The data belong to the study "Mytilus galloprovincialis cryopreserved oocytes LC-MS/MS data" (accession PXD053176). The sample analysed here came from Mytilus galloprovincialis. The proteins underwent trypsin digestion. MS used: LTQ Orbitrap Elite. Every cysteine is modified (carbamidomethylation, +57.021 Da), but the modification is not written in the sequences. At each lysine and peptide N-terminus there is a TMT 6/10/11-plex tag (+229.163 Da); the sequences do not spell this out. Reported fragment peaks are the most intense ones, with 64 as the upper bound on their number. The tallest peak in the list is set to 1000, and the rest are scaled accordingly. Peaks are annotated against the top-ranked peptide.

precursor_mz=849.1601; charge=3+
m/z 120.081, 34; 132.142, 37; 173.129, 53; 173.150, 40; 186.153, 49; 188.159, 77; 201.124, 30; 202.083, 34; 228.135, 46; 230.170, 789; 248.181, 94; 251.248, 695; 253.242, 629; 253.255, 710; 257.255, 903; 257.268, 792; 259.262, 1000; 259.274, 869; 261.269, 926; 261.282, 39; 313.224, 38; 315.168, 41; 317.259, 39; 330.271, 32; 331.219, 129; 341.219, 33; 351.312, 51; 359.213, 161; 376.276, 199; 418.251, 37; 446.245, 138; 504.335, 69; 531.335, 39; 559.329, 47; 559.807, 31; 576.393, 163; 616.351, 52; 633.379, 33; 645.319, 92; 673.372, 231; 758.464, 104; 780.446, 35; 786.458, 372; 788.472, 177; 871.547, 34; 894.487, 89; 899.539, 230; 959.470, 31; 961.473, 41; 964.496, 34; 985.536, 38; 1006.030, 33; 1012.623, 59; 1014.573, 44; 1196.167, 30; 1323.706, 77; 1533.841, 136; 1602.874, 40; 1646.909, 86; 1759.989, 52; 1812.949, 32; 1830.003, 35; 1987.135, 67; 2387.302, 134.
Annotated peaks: 376.276 -> y1; 576.393 -> y3; 788.472 -> y5; 1533.841 -> y12; 1987.135 -> y17; 359.213 -> b1; 446.245 -> b2; 559.329 -> b3; 616.351 -> b4; 673.372 -> b5; 786.458 -> b6; 899.539 -> b7; 1012.623 -> b8; 985.536 -> b17^2; 1014.573 -> y7-17; 331.219 -> a1; 418.251 -> a2; 531.335 -> a3; 758.464 -> a6; 871.547 -> a7; 228.135 -> int. LGG; 315.168 -> int. ISN; 341.219 -> int. LGGL; 230.170 -> intact tag
Potential peptides:
1. ESLGGLIISNTTVSRPDSLK (0.99)
Monoisotopic mass: 2544.4529 Da
Explained intensity: 29%
Bond coverage: 11 of 19
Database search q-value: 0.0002
Protein: Dihydroorotate dehydrogenase (MGAL_10B077752, A0A8B6G896)
Position in protein: 41-60
Organism: Mytilus galloprovincialis
Precursor neutral mass: 2544.458 Da
Order taken from the database: S9-R15, P16-D17, S18-L19
Apparently also in the isolation window: WNDKDFSIANNFEQK, charge 3, m/z 848.46; its peaks: 504.335 -> y2; 633.379 -> y3; 645.319 -> b3; 780.446 -> y4; 894.487 -> y5